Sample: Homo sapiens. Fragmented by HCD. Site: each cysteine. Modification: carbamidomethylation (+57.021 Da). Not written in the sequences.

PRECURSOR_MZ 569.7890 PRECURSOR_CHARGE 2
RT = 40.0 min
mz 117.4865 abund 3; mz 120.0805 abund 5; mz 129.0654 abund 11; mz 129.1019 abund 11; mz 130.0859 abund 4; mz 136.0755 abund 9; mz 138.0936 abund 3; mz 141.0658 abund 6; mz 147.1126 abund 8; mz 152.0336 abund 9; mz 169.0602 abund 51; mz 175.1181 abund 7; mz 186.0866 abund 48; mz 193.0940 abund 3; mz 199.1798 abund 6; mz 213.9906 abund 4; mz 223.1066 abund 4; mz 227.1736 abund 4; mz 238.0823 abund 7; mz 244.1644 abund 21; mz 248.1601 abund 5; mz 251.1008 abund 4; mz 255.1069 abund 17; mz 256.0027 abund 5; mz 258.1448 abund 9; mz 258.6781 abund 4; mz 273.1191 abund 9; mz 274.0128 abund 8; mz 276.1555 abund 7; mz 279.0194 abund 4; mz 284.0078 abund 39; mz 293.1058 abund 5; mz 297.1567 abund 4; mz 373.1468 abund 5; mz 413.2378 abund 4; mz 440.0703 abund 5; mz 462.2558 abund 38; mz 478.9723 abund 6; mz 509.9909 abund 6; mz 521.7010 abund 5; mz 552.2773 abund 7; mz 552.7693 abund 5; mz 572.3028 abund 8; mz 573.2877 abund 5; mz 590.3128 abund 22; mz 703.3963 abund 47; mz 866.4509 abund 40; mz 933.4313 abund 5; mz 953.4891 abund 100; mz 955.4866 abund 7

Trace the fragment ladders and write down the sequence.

At charge 2+, a precursor m/z of 569.7890 gives a neutral mass of 1137.563 Da.

y ladder as read from the C-terminus, with water plus a proton (19.018) as the base:
y1 147.1126: +128.0948 = K
y2 276.1555: +129.0429 = E
y4 462.2558: +186.1003 = a gap consistent with S + V
y5 590.3128: +128.0570 = Q
y6 703.3963: +113.0835 = L/I
y7 866.4509: +163.0546 = Y
y8 953.4891: +87.0382 = S
MH+ exceeds the last y ion by 185.08, corresponding to a gap consistent with A + N, or G + Q

Stepping through the b ions from the N-terminus, beginning from a proton (1.007):
b2 186.0866: +185.0793 = a gap consistent with A + N, or G + Q
b3 273.1191: +87.0325 = S

So far the sequence reads [185.0793 Da]SYLQ[186.1003 Da]EK, with masses in place of the unread parts. Each L may be isoleucine.

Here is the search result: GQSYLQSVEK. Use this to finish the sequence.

185.0793 Da is GQ, whose residues add up to 185.080.
186.1003 Da is SV, whose residues add up to 186.100.
Its calculated mass is 1137.567 Da, and the precursor gives 1137.563.

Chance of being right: 99%
Fragment ions: y1-H2O = 129.1019, y1-NH3 = 130.0859, immonium Y = 136.0755, y1 = 147.1126, b2-NH3 = 169.0602, b2 = 186.0866, int SY-CO = 223.1066, int SY = 251.1008, b3-H2O = 255.1069, y2-H2O = 258.1448, b3 = 273.1191, y2 = 276.1555, y4 = 462.2558, y5-H2O = 572.3028, y5-NH3 = 573.2877, y5 = 590.3128, y6 = 703.3963, y7 = 866.4509, y8 = 953.4891